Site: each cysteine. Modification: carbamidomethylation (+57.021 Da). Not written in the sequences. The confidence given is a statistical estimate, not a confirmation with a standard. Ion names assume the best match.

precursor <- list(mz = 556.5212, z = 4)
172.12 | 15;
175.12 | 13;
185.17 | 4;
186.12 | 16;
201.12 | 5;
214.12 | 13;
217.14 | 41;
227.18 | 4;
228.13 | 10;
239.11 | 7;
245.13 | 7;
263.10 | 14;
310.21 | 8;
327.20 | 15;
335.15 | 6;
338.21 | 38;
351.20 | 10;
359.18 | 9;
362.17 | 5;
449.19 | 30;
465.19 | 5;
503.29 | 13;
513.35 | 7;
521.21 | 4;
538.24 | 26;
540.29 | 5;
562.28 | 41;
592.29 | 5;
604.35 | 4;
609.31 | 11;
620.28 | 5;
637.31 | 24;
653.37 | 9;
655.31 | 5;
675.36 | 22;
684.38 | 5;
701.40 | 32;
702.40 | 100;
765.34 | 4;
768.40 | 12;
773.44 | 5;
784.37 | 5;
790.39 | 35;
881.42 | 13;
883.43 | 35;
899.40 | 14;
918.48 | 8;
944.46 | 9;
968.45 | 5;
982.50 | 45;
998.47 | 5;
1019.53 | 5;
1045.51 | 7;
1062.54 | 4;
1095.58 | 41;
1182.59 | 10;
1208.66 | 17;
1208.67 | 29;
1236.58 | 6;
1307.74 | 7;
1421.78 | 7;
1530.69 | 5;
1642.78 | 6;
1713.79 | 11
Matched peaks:
175.12 → y1 +R
335.15 → y2 +C
449.19 → y3 +N
562.28 → y4 +L
675.36 → y5 +I
790.39 → y6 +D
1062.54 → y8 +TK[+43.0058]
239.11 → b2 +TH
538.24 → b5 +NQG
637.31 → b6 +V
784.37 → b7 +F
899.40 → b8 +D
998.47 → b9 +V
944.46 → y7-NH3
1045.51 → y8-NH3
521.21 → b5-NH3
620.28 → b6-NH3
1530.69 → b13-H2O
609.31 → a6
362.17 → VFD internal
Top candidate: THNQGVFDVYTK[+43.0058]DILNCR
Reliability: highly likely, 85%
Close rivals: nothing close
Formula: C95H147N29O31S
Precursor error: +0.8 ppm
Matched intensity: 30%
Backbone bonds with an ion: 13 of 17
Measured neutral mass: 2222.056 Da
Order not shown by the fragments: T1-H2, N3-G5, T11-K12

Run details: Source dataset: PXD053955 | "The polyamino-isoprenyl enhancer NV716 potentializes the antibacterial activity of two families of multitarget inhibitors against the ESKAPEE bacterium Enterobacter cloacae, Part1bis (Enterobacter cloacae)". Sample: Enterobacter cloacae. Recorded for this sample: strain: ATCC 23355; material: cell lysate; extract: streptavidin enrichment of click-labelled proteins. For digestion, trypsin was used. The spectra were recorded on Q Exactive Plus. Peaks come from MaxQuant's processed lists, in which most multiply charged fragments are given as 1+.